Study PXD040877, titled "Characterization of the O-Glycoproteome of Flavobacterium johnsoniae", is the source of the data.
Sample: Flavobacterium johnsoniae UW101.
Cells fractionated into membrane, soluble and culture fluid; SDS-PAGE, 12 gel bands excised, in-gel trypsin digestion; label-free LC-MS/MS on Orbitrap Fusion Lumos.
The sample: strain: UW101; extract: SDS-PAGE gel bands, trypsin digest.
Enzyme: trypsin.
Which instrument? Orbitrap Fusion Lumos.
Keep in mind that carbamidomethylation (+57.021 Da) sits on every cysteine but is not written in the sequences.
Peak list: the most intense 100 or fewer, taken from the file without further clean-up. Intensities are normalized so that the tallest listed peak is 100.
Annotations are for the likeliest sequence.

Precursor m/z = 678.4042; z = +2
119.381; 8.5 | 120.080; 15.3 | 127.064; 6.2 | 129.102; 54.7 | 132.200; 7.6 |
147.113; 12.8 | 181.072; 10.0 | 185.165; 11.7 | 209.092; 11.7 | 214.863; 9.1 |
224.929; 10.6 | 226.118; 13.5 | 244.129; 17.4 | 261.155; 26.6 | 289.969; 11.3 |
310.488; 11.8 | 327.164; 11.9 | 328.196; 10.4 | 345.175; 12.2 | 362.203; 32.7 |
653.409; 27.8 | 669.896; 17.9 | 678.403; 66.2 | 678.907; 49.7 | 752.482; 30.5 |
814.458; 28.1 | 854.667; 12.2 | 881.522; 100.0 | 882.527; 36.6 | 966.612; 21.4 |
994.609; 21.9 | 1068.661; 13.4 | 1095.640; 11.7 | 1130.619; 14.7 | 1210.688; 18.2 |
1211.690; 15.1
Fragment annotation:
120.080 → F immonium
129.102 → y1-H2O
147.113 → y1
244.129 → y2-NH3
261.155 → y2
345.175 → y3-NH3
362.203 → y3
653.409 → b5
669.896 → precursor-NH3^2
678.403 → precursor^2
678.907 → precursor^2 M+1
752.482 → b6
881.522 → b7
882.527 → b7 M+1
966.612 → a8
994.609 → b8
Top candidate: [Delta:H(2)C(2)]-RFPIIVEITNK
Assignment confidence: 75%
Close rivals: none in contention
Observed mass: 1354.794 Da